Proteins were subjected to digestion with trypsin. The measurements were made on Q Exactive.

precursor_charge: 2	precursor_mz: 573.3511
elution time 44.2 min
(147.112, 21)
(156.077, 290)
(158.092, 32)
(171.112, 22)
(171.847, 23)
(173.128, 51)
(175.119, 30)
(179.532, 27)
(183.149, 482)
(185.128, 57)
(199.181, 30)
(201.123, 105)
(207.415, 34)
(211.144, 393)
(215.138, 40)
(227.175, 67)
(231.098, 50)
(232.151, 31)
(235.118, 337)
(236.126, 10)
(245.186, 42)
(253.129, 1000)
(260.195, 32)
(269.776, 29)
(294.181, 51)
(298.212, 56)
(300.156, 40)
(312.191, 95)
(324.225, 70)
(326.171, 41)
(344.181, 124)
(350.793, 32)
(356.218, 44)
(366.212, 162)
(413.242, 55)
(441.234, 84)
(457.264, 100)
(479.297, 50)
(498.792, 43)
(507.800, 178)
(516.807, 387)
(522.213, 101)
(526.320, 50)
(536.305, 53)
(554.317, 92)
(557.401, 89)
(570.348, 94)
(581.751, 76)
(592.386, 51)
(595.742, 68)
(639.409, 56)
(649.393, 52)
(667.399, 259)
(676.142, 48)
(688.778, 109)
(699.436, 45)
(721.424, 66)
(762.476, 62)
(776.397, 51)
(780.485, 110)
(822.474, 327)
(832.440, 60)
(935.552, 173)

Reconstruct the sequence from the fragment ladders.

Precursor m/z = 573.3511, charge = 2+, neutral mass = 1144.688 Da.

Starting from water plus a proton (19.018), the y series reads from the C-terminus:
y1 156.077: +137.059 = H
y2 253.129: +97.052 = P
y3 366.212: +113.083 = L/I
y4 479.297: +113.085 = L/I
y5 592.386: +113.089 = L/I
y6 721.424: +129.038 = E
y7 822.474: +101.050 = T
y8 935.552: +113.078 = L/I
From the final y ion to the whole peptide (MH+): 210.14 = tentatively L/I + P, order unknown

Stepping through the b ions from the N-terminus, beginning from a proton (1.007):
b2 211.144: +210.137 = tentatively L/I + P, order unknown
b3 324.225: +113.081 = L/I
b5 554.317: +230.092 = tentatively E + T, or M + V, order unknown
b6 667.399: +113.082 = L/I
b7 780.485: +113.086 = L/I
Gap between the last b ion and the whole peptide (MH+, less water): 347.20 = an open gap

That gives {210.137}LTELLLPH; these steps do not settle the rest. Leu and Ile weigh the same, so both are written L.

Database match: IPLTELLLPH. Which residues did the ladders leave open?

210.137: IP, 210.137 by calculation
The peptide's calculated mass is 1144.686 Da.

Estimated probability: 99%
Fragment matches:
156.077 y1
183.149 a2
199.181 internal-LL-CO
211.144 b2
215.138 internal-LT
227.175 internal-LL
231.098 internal-TE
235.118 y2-H2O
253.129 y2
294.181 internal-PLT-H2O
312.191 internal-PLT
324.225 b3
326.171 internal-LTE-H2O
344.181 internal-LTE
356.218 internal-ELL
366.212 y3
441.234 internal-PLTE
457.264 internal-LTEL
479.297 y4
507.800 y9-H2O++
516.807 y9++
526.320 a5
536.305 b5-H2O
554.317 b5
592.386 y5
639.409 a6
649.393 b6-H2O
667.399 b6
721.424 y6
762.476 b7-H2O
780.485 b7
822.474 y7
935.552 y8